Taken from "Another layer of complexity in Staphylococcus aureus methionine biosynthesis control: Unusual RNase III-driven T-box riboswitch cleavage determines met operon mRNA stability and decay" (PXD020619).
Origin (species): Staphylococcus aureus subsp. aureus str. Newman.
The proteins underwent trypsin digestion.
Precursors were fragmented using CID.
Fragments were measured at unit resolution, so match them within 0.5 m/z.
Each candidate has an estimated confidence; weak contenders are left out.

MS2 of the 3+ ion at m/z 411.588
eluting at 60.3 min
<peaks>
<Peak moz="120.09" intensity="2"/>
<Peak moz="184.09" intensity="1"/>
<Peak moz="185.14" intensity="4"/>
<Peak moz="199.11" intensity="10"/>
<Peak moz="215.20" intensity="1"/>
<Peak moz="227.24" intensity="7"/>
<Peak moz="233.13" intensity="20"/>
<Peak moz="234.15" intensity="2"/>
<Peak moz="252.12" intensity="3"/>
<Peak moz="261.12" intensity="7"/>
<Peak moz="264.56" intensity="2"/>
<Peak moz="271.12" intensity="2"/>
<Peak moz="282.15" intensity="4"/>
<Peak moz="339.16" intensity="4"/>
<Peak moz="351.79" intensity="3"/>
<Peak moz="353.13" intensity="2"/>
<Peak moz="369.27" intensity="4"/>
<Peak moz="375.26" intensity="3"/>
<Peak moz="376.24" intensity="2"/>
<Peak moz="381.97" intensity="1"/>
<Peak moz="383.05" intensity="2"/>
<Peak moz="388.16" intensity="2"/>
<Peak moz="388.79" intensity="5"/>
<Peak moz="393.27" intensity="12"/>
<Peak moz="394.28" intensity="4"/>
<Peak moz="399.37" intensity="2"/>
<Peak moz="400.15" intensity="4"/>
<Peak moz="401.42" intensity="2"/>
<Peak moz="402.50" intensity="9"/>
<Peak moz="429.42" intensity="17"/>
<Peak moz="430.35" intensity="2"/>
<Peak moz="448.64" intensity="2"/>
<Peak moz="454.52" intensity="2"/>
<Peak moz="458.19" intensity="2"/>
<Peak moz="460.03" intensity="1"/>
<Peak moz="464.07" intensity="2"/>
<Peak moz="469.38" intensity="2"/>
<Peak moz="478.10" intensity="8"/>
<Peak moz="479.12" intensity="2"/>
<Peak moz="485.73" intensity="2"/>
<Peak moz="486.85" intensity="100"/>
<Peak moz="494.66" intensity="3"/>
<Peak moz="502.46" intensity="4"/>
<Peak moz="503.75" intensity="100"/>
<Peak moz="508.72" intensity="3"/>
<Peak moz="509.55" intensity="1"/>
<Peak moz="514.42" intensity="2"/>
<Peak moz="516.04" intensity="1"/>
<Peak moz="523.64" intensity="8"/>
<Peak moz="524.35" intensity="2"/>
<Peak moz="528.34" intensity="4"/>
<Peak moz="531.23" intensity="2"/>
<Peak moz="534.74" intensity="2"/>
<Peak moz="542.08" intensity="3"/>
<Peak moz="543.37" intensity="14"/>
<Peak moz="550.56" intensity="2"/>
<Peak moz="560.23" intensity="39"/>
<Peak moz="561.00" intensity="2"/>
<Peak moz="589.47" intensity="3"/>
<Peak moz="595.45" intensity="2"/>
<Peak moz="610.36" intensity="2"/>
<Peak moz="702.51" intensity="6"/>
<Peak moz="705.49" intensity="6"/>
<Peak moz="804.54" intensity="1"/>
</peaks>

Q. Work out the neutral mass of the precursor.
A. 1231.742 Da, i.e. (m/z − 1.00728) × 3.

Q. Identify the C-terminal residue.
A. Arginine (R)

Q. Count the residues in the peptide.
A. Peptide length = 11 residues.

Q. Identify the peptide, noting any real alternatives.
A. ILGK(+8)GEVVFPR(+10) (confidence 0.98)

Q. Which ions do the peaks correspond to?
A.
y(1): 185.14
a(2): 199.11
b(2): 227.24
y(2): 282.15
b(8)++ or b(4)-H2O: 402.50
y(3): 429.42
y(3) isotope: 430.35
y(9)++: 503.75
y(4): 528.34
y(10)++: 560.23
b(7): 705.49
b(8): 804.54

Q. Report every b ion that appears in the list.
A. b2, b7 and b8.